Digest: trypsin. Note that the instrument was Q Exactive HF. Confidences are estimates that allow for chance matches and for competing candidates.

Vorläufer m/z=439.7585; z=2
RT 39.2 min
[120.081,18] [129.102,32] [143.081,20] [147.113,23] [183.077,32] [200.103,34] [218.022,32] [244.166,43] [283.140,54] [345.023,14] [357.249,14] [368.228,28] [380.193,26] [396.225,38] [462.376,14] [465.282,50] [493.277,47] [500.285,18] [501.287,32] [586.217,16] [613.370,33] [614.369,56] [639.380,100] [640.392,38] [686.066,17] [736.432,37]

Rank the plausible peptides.
AAPPANLPK
Match probability: 0.99

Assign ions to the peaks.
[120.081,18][?] [129.102,32][y1-H2O] [143.081,20][b2] [147.113,23][y1] [183.077,32][?] [200.103,34][?] [218.022,32][?] [244.166,43][y2] [283.140,54][int(PAN)] [345.023,14][?] [357.249,14][y3] [368.228,28][?] [380.193,26][int(PPAN)] [396.225,38][int(PANL)] [462.376,14][?] [465.282,50][?] [493.277,47][int(PPANL)] [500.285,18][?] [501.287,32][?] [586.217,16][?] [613.370,33][?] [614.369,56][?] [639.380,100][y6] [640.392,38][?] [686.066,17][?] [736.432,37][y7]

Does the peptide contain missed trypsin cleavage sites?
The peptide contains none.

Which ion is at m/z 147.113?
The peak at m/z 147.113 is y1: the last residue (K), charge 1+.

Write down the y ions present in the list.
y1, y2, y3, y6 and y7.